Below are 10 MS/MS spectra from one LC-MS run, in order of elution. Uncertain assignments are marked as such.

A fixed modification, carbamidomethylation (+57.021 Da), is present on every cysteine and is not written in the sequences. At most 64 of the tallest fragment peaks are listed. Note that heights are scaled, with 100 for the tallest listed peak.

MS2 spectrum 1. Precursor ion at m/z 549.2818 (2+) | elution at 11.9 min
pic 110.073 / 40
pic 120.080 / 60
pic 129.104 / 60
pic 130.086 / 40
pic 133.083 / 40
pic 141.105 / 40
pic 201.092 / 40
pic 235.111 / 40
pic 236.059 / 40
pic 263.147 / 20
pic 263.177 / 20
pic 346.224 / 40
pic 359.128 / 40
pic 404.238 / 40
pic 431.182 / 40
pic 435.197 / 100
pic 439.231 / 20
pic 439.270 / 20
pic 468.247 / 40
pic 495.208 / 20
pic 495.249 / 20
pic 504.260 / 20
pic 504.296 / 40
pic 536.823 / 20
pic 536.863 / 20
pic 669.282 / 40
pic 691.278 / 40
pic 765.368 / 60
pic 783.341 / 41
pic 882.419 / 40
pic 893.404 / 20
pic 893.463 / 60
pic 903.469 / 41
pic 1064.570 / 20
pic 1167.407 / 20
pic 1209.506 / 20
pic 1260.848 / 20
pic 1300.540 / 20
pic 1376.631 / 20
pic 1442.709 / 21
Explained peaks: no assignments
Candidates: no reliable match

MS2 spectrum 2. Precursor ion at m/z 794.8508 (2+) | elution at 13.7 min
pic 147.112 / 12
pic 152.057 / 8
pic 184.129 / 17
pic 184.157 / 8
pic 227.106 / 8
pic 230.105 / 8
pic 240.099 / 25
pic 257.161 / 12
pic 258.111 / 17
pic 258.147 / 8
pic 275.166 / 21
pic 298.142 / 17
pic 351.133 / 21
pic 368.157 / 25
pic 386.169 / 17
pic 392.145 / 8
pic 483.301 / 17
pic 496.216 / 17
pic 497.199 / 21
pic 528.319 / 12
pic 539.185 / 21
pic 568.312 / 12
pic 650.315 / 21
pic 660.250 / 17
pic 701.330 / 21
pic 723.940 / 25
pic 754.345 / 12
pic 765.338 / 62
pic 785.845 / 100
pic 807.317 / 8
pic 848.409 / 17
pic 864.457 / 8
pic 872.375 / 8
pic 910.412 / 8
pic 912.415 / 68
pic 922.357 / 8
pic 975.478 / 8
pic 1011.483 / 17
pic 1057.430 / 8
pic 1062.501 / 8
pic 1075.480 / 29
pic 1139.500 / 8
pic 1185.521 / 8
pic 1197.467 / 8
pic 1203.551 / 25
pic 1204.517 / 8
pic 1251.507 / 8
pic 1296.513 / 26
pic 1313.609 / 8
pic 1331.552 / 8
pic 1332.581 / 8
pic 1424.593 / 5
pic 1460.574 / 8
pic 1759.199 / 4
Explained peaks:
y1	147.112
a2	230.105
b2-H2O	240.099
y2-H2O	257.161
b2	258.111
y2-NH3	258.147
y2	275.166
b3-H2O	368.157
b3	386.169
int. FDE	392.145
b4-H2O	496.216
b4-NH3	497.199
int. FDEM[Oxidation]	539.185
y5	650.315
b5-NH3	660.250
y6	765.338
precursor-H2O++	785.845
b6-NH3	807.317
y7-CH4SO	848.409
y7	912.415
b7-NH3	922.357
y8-CH4SO	1011.483
y8-H2O	1057.430
y8	1075.480
y9-H2O	1185.521
b9-H2O	1197.467
y9	1203.551
b10-H2O	1296.513
y10-H2O	1313.609
y10	1331.552
b11-H2O	1424.593
Candidates:
1) QEQQYFDEM[Oxidation]VQK [almost certain, 99%]
Theoretical neutral mass: 1587.6875 Da

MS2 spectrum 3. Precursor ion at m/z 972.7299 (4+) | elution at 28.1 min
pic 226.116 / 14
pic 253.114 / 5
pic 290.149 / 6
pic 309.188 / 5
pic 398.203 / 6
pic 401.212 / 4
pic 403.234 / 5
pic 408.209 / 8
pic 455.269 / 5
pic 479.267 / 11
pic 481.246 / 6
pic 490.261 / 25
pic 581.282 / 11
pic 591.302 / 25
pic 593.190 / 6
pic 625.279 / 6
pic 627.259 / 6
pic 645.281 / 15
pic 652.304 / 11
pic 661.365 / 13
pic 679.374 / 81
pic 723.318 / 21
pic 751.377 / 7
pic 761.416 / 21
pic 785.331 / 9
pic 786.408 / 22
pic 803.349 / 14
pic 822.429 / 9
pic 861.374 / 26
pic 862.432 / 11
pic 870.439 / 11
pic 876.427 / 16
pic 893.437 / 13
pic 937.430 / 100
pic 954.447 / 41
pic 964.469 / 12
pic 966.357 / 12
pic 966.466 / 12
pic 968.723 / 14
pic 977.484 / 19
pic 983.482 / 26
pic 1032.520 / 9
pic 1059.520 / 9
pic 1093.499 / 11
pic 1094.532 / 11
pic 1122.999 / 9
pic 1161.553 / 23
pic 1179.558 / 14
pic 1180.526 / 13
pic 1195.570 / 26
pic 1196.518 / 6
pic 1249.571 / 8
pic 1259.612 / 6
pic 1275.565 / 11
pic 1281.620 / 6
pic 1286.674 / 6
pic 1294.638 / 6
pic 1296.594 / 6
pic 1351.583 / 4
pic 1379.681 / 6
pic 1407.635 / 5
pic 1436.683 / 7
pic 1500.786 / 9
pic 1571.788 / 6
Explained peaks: no assignments
Candidates: no reliable match

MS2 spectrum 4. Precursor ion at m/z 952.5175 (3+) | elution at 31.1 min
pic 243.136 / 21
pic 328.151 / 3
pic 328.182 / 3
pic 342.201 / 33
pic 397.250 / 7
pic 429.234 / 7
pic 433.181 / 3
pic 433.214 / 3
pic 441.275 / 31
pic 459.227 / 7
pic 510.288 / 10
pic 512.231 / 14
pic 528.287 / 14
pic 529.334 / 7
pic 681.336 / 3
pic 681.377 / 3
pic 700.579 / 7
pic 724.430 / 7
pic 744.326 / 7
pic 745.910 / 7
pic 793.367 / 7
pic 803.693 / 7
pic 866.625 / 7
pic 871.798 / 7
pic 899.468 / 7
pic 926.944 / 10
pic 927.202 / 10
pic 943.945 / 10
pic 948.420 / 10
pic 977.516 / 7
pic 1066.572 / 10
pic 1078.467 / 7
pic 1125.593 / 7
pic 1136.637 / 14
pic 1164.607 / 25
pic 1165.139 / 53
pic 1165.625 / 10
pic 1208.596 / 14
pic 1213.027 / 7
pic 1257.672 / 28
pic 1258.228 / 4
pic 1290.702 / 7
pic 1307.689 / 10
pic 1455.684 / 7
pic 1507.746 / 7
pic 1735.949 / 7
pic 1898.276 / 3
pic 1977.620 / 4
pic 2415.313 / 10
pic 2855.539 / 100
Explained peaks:
b2	243.136
b3	342.201
b4	441.275
b5-H2O	510.288
int. PADID	512.231
b5	528.287
b7	724.430
y14-NH3++	745.910
y20++	1066.572
y10	1136.637
y22++	1164.607
y24++	1257.672
y16	1735.949
y23	2415.313
precursor	2855.539
Candidates:
1) LEVVSPVPADIDIANSVEPLHISEIAK [highly likely, 90%]
Theoretical neutral mass: 2854.5328 Da

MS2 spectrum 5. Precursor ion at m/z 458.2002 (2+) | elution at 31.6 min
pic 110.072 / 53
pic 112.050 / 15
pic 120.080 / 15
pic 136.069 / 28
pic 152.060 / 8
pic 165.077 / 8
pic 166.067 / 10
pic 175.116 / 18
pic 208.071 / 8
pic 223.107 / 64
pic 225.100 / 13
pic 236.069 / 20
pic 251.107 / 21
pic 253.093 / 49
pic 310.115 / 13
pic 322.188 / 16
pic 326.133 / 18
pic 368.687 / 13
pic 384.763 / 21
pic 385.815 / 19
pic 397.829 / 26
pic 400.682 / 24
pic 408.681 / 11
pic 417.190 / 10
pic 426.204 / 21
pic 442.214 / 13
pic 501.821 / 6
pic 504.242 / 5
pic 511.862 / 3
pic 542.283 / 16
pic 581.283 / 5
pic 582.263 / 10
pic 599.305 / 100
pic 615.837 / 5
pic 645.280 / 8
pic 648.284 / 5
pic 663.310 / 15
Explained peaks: no assignments
Candidates: no peptide assigned

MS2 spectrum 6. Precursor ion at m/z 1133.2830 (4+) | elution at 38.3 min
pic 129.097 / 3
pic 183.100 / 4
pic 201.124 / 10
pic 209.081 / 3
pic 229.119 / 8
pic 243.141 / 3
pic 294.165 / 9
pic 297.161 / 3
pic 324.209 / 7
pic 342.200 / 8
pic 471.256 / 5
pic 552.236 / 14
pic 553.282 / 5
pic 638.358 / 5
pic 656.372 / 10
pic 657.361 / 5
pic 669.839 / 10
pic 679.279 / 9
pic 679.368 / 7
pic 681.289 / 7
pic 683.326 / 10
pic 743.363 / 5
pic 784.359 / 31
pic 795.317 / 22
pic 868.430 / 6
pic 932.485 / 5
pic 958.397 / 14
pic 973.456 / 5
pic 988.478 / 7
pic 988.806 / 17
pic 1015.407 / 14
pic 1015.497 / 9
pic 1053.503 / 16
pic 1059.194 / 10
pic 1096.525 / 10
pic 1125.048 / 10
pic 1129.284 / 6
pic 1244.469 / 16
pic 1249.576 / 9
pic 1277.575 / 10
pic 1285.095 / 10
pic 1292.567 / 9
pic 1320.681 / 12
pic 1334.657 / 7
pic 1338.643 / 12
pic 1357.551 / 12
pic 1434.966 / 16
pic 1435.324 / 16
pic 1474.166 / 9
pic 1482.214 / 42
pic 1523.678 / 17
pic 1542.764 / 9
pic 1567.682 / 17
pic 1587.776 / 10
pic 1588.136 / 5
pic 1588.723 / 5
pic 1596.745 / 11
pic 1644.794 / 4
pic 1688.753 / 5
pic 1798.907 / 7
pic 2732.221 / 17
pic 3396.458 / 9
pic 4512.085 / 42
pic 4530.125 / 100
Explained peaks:
a2	201.124
b2	229.119
b3	342.200
b4	471.256
y4	552.236
b6-H2O	638.358
b6	656.372
b12++	669.839
y11++	679.279
y5	681.289
int. PPTCNI	683.326
b13++	743.363
y13++	784.359
y6	795.317
y7	958.397
b26+++	988.478
b26+++ iso1	988.806
y8	1015.407
y18-H2O++	1053.503
y10	1244.469
y21++	1249.576
b22++	1277.575
y22++	1285.095
b12-H2O	1320.681
b12	1338.643
y11	1357.551
b26++	1482.214
b14	1542.764
y13	1567.682
y27-H2O++	1587.776
y27++	1596.745
y28-NH3++	1644.794
b16	1798.907
y23	2732.221
precursor	4530.125
Candidates:
1) EVLEGKPPTCNIFGQQYAFNLFSHNAPILDNGYNEEEM[Oxidation]K [almost certain, 99%]
Theoretical neutral mass: 4529.0944 Da

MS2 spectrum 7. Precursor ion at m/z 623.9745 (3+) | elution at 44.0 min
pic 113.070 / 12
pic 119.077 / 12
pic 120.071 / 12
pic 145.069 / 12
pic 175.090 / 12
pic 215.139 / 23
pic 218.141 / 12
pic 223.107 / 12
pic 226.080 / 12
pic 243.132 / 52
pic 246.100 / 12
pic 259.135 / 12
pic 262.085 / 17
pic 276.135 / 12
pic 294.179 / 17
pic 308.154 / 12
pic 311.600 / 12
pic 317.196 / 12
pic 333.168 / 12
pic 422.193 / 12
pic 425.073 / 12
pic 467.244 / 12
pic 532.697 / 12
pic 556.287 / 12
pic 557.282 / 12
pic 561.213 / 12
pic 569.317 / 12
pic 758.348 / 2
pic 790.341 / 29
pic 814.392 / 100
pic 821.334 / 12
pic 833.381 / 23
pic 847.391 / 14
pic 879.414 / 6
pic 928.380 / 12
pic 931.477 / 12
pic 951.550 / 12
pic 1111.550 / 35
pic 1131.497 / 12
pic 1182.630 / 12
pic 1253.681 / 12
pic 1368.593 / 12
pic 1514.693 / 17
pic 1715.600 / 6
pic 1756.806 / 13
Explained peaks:
a2	215.139
b2	243.132
int. TC	262.085
y2	294.179
y10++	556.287
y15++	814.392
y9	951.550
y10	1111.550
y14	1514.693
y16	1756.806
Candidates:
1) IEITCAACGGHLGHVFK [highly likely, 90%]
Theoretical neutral mass: 1868.9026 Da

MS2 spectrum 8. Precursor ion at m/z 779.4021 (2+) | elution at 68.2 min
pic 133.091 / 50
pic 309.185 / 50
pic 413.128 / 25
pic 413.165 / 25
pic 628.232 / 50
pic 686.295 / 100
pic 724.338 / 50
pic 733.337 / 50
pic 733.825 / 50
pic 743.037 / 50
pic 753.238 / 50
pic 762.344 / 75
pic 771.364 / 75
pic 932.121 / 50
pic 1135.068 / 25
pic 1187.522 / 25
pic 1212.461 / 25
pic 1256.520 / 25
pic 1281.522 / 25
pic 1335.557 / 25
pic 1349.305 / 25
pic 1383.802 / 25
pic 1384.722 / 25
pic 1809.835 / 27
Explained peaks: no assignments
Candidates: unidentified

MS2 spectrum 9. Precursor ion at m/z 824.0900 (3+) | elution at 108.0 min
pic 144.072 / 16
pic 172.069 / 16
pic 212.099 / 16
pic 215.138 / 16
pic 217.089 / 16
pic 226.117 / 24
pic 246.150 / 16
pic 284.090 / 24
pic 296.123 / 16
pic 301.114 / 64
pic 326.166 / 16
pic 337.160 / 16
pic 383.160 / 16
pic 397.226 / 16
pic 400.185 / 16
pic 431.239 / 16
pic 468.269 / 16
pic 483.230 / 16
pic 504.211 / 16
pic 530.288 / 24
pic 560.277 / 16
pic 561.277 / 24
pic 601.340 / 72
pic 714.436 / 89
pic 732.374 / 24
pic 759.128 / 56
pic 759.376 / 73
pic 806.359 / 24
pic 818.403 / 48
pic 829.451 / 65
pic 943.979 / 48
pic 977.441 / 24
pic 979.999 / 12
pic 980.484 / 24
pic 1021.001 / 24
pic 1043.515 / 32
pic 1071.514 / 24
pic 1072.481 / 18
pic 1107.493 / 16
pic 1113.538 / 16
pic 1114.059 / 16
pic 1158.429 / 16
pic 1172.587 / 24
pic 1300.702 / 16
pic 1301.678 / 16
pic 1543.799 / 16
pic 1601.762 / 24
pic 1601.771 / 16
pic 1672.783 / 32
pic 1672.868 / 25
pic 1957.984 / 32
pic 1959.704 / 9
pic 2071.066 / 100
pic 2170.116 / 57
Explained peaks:
a2	144.072
b2	172.069
int. TI	215.138
y2	246.150
b3-NH3	284.090
b3	301.114
b4-NH3	383.160
b4	400.185
y4	431.239
y5	530.288
y6	601.340
y7	714.436
precursor-NH3+++	818.403
y8	829.451
y18++	943.979
b10-H2O	980.484
y10	1043.515
y11	1172.587
y12	1300.702
y15	1601.771
y16	1672.783
y19	1957.984
y20	2071.066
y21	2170.116
Candidates:
1) NGEVIATIAEGDKEDVDLAVNAAR [almost certain, 99%]
Theoretical neutral mass: 2469.2347 Da

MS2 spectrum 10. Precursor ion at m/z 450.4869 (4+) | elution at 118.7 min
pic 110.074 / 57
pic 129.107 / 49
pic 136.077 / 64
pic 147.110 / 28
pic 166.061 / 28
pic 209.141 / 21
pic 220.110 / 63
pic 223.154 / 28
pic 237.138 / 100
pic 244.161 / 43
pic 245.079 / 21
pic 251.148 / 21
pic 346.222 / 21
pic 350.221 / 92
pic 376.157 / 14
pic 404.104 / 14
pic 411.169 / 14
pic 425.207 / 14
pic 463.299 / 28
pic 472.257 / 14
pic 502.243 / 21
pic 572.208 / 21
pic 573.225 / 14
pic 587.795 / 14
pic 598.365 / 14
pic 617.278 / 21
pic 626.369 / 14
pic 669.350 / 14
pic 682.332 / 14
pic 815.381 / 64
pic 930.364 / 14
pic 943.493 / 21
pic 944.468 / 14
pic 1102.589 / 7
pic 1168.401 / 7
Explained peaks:
imm H	110.074
imm Y	136.077
y1	147.110
a2	209.141
b4-H2O++	223.154
b2	237.138
y2	244.161
int. DE	245.079
int. HI	251.148
b3	350.221
b4	463.299
y8++	472.257
y4	502.243
a5	598.365
y5	617.278
b5	626.369
y7	815.381
y8	943.493
Candidates:
1) VHIIYTEKPTDEEPK [almost certain, 99%]
Theoretical neutral mass: 1797.9149 Da

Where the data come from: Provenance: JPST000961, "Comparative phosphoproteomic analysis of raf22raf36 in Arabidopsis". The material is from Arabidopsis thaliana. Phosphopeptide-enriched protein digests from Arabidopsis plants analysed by LC-MS/MS on a TripleTOF 5600. Protease: trypsin. Mass spectrometer used: TripleTOF 5600.